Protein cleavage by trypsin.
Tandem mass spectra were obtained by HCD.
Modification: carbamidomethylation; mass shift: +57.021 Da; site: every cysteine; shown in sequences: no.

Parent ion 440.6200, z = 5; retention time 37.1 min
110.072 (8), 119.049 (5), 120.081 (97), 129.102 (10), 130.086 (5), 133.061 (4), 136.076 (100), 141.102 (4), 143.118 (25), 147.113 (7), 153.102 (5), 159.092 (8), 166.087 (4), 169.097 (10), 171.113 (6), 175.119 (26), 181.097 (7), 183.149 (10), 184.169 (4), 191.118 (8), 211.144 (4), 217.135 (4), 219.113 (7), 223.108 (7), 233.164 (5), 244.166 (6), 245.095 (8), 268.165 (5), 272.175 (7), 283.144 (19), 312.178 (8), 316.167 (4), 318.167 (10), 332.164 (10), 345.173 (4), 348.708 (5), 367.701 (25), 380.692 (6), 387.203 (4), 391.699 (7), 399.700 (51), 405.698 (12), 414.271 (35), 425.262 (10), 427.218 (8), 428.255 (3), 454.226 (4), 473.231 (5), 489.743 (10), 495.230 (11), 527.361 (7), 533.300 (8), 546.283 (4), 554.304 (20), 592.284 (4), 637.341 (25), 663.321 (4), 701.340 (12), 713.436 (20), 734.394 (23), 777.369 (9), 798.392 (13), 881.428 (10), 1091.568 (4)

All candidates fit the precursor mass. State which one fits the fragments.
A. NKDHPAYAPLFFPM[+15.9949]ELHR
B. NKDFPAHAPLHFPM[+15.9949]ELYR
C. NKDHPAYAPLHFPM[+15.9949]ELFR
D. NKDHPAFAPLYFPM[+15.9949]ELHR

Selected: D, NKDHPAFAPLYFPM[+15.9949]ELHR. Tally of matched b and y ions: 12 for A, 6 for B, 5 for C and 17 for D.

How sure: very high
Marked peaks:
| m/z | ion |
|---|---|
| 175.119 | y1+ |
| 312.178 | y2+ |
| 425.262 | y3+ |
| 554.304 | y4+ |
| 701.340 | y5+ |
| 798.392 | y6+ |
| 399.700 | y6++ |
| 473.231 | y7++ |
| 495.230 | b4+ |
| 592.284 | b5+ |
| 663.321 | b6+ |
| 332.164 | b6++ |
| 405.698 | b7++ |
| 881.428 | b8+ |
| 489.743 | b9++ |
| 1091.568 | b10+ |
| 546.283 | b10++ |
| 637.341 | y5-CH4SO+ |
| 734.394 | y6-CH4SO+ |
| 367.701 | y6-CH4SO++ |
| 141.102 | PA-CO internal |
| 169.097 | PA internal |
| 183.149 | PL-CO internal |
| 191.118 | AF-CO internal |
| 211.144 | PL internal |
| 219.113 | AF internal |
| 245.095 | PM[+15.9949] internal |
| 316.167 | PAF internal |
| 387.203 | PAFA internal |
| 110.072 | imm H |
| 120.081 | imm F |
| 136.076 | imm Y |